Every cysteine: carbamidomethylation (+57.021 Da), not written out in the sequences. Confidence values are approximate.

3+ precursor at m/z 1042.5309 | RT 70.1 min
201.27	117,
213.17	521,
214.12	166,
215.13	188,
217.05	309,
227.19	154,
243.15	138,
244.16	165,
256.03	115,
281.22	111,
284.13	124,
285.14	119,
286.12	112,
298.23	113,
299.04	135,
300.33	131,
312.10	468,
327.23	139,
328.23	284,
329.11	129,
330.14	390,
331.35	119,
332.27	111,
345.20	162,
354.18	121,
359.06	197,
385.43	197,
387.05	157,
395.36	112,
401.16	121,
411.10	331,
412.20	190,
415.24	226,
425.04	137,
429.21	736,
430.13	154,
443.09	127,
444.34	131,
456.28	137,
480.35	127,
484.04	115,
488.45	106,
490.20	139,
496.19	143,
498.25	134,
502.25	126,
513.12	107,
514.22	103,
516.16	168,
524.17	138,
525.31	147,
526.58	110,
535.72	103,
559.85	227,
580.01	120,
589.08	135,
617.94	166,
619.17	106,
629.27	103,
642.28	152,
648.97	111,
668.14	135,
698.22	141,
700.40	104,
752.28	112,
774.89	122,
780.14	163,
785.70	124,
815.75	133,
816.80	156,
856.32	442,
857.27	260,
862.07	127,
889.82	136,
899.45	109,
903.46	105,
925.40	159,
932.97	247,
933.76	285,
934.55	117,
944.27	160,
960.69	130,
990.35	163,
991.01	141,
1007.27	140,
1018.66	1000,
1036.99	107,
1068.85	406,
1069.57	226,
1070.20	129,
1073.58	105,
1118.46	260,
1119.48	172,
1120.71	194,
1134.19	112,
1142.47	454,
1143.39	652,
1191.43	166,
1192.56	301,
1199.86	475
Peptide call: VIDTLGEDFTGLSFANLVDFDALFGHRR
Estimated probability: 0.99
Chemical formula: C142H213N37O43
Precursor error: +2.9 ppm
Residues whose order the peaks leave open: V1-I2, L5-E7, T10-L12, S13-D19, F20-D21, A22-F24, G25-R28
Peak assignments:
- 213.17: b2
- 328.23: b3
- 411.10: b4-H2O
- 429.21: b4
- 430.13: b4 iso1
- 525.31: y4
- 856.32: y7
- 857.27: y7 iso1
- 932.97: y16(2+)
- 990.35: b9
- 1068.85: y19(2+)
- 1118.46: y9
- 1119.48: y9 iso1
- 1142.47: y20(2+)
- 1199.86: y21(2+)

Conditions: Species of origin: Bacillus subtilis subsp. subtilis NCIB 3610 = ATCC 6051 = DSM 10. Sample conditions: strain: NCIB 3610; material: pellicle biofilm cells; time: 32 h. Protein digestion was performed with trypsin. The method of fragmentation was HCD. Fragment m/z values are accurate only to about 0.5.